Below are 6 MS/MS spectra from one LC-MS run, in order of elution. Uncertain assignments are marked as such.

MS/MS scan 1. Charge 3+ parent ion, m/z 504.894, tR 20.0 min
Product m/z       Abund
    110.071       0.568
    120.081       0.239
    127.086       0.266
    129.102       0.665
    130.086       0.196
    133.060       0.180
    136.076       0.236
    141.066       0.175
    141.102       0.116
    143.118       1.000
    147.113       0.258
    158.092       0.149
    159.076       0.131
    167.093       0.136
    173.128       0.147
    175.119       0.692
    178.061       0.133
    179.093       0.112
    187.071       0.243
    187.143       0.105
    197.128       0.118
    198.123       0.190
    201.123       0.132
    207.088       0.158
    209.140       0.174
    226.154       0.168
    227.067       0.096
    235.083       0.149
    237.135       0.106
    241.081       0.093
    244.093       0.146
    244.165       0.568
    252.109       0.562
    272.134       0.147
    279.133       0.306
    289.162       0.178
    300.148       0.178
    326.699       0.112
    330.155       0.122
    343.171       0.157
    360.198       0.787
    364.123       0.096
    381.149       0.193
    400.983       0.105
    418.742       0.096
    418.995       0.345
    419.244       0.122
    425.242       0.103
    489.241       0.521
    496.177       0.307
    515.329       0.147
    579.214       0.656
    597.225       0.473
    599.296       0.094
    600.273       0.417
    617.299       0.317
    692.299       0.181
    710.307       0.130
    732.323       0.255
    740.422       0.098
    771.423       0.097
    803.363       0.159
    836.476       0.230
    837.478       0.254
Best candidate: (cam)-GHEDTIADQEANR
Confidence: likely
Neutral mass: 1511.660 Da
Fragment annotation:
- y1+, 175.119
- y2+, 289.162
- y3+, 360.198
- y4+, 489.241
- y5+, 617.299
- y6+, 732.323
- y7+, 803.363
- b2+, 252.109
- b3+, 381.149
- b4+, 496.177
- b5+, 597.225
- b6+, 710.307
- y1-NH3+, 158.092
- y2-NH3+, 272.134
- y3-NH3+, 343.171
- y5-NH3+, 600.273
- y5-H2O++, 300.148
- b5-H2O+, 579.214
- b6-H2O+, 692.299
- int. AD-CO, 159.076
- int. AD, 187.071
- int. DQ, 244.093
- imm(H), 110.071

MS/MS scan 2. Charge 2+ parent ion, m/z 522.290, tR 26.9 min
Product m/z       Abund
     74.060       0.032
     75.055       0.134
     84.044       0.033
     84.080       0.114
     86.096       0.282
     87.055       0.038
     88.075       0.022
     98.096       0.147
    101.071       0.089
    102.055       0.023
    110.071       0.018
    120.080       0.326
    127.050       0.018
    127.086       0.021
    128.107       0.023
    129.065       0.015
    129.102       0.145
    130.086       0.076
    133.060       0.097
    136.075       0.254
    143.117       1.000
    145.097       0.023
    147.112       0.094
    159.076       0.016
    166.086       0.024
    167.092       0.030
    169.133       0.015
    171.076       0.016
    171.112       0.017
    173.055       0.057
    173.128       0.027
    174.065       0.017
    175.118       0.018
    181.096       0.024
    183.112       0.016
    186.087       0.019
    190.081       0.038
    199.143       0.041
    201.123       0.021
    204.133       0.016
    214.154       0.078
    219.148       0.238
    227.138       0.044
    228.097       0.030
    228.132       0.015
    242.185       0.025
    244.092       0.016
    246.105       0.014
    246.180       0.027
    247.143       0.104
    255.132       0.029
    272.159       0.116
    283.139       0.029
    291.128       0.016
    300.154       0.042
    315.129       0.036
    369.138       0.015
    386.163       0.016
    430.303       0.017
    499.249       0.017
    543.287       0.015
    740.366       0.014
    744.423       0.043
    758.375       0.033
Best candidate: (cam)-IEANEALVK
Confidence: toss-up
Neutral mass: 1042.565 Da
Fragment annotation:
- y1+, 147.112
- y2+, 246.180
- y4+, 430.303
- y7+, 744.423
- b1+, 171.112
- b2+, 300.154
- y1-H2O+, 129.102
- y1-NH3+, 130.086
- a1+, 143.117
- a2+, 272.159
- int. EAN, 315.129
- int. ANEA, 386.163
- imm(E-H2O), 84.044
- imm(K-NH3), 84.080
- imm(L/I), 86.096
- imm(N), 87.055
- imm(E), 102.055

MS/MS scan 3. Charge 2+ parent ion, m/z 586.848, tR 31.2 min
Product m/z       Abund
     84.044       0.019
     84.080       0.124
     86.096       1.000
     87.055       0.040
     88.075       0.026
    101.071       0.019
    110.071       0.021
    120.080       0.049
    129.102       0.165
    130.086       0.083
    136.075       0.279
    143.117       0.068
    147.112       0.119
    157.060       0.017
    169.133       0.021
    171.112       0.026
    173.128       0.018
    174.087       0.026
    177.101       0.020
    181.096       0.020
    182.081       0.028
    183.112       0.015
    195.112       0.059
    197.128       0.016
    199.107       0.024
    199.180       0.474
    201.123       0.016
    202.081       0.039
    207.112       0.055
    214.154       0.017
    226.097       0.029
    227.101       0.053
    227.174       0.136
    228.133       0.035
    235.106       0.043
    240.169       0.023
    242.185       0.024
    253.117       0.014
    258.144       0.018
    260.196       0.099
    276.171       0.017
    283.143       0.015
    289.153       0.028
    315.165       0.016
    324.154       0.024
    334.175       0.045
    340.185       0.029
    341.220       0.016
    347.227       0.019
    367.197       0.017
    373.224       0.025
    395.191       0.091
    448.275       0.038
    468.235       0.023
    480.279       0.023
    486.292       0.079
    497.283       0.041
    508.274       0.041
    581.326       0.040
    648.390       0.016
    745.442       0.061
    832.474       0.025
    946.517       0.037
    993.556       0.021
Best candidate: ILNSPTVTSIK
Confidence: near certain
Calculated mass: 1171.6812 Da
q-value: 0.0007
Neutral mass: 1171.681 Da
Fragment annotation:
- y1+, 147.112
- y2+, 260.196
- y3+, 347.227
- y4+, 448.275
- y6+, 648.390
- y7+, 745.442
- y7++, 373.224
- y8+, 832.474
- y9+, 946.517
- b2+, 227.174
- b3+, 341.220
- y1-H2O+, 129.102
- y1-NH3+, 130.086
- y2-H2O+, 242.185
- b5-NH3+, 508.274
- a2+, 199.180
- int. PT-CO, 171.112
- int. TV-CO, 173.128
- int. NS-CO, 174.087
- int. PT-H2O, 181.096
- int. TV-H2O, 183.112
- int. PT, 199.107
- int. TV, 201.123
- int. NS, 202.081
- int. LN, 228.133
- int. LNS, 315.165
- imm(K-NH3), 84.080
- imm(L/I), 86.096
- imm(N), 87.055

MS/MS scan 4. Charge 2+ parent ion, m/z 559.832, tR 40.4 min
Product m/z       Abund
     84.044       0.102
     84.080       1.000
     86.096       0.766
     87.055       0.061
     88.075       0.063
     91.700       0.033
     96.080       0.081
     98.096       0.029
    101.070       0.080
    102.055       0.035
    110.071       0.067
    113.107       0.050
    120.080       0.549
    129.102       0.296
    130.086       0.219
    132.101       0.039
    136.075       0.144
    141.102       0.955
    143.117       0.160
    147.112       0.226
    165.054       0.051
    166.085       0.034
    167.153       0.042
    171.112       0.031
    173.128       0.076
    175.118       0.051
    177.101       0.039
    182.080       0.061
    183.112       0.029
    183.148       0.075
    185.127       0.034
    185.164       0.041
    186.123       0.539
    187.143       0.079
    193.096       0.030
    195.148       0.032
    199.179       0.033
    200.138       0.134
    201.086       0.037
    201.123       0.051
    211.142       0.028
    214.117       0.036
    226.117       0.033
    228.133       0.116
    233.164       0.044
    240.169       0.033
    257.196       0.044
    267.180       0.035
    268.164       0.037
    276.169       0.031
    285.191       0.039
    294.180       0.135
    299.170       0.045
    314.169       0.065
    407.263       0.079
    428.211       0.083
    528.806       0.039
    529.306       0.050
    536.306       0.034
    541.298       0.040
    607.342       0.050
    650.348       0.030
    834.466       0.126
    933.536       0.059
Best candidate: (cam)-KVNLAELFK
Confidence: very likely
Other contenders: K(cam)VNLAELFK - long shot
Calculated mass: 1117.6495 Da
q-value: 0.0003
Neutral mass: 1117.649 Da
Fragment annotation, taking the likeliest candidate:
- y1+, 147.112
- y2+, 294.180
- y3+, 407.263
- y4+, 536.306
- y5+, 607.342
- y7+, 834.466
- y8+, 933.536
- b1+, 186.123
- b2+, 285.191
- y1-H2O+, 129.102
- y1-NH3+, 130.086
- y2-H2O+, 276.169
- b2-H2O+, 267.180
- b2-NH3+, 268.164
- a2+, 257.196
- int. NLA, 299.170
- int. LAE, 314.169
- int. NLAE, 428.211
- imm(E-H2O), 84.044
- imm(K-NH3), 84.080
- imm(L/I), 86.096
- imm(N), 87.055
- imm(E), 102.055
- imm(F), 120.080

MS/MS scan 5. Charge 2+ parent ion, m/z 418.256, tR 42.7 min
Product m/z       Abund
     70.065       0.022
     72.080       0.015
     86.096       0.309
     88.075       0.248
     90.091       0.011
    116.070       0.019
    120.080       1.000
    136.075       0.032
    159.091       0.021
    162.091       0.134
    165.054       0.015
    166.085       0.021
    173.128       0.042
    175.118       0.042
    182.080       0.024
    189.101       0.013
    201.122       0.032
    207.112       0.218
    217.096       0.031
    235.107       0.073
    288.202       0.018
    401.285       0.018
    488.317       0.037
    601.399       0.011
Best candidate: FSLSILR
Confidence: very likely
Calculated mass: 834.4963 Da
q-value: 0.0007
Neutral mass: 834.497 Da
Fragment annotation:
- y1+, 175.118
- y2+, 288.202
- y3+, 401.285
- y4+, 488.317
- y5+, 601.399
- b2+, 235.107
- b2-H2O+, 217.096
- a2+, 207.112
- int. SL-CO, 173.128
- int. SL, 201.122
- imm(L/I), 86.096
- imm(F), 120.080

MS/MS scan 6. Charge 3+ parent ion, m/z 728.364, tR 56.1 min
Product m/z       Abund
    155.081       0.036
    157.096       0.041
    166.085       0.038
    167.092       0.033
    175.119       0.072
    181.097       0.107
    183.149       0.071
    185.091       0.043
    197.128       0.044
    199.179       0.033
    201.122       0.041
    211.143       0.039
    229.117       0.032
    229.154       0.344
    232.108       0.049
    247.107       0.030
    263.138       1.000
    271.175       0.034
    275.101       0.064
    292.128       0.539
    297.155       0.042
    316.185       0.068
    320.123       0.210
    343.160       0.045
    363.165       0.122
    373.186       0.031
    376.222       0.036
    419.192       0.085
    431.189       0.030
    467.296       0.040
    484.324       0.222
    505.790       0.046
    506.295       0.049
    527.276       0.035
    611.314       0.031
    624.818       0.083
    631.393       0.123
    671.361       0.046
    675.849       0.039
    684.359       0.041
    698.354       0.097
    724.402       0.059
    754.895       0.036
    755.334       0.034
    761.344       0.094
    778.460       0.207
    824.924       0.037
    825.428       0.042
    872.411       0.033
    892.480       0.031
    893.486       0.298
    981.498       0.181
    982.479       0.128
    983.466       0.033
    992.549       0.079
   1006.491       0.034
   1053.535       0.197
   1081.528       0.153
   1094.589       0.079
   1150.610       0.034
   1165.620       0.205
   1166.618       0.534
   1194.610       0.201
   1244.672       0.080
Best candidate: (cam)-DFVENVTSGNAVDFFPVLR
Confidence: likely
Neutral mass: 2182.070 Da
Fragment annotation:
- y1+, 175.119
- y4+, 484.324
- y5+, 631.393
- y6+, 778.460
- y7+, 893.486
- y8+, 992.549
- b2+, 320.123
- b3+, 419.192
- b6+, 761.344
- y2-NH3+, 271.175
- y4-NH3+, 467.296
- a2+, 292.128
- int. VEN, 343.160

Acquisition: Runs compare knockout and wild-type samples across two acquisition batches. The later batch pairs liver and lung samples from individual knockout and wild-type animals; the earlier batch splits samples into H and L groups. Protein digestion was performed with trypsin. Spectra were acquired by HCD fragmentation.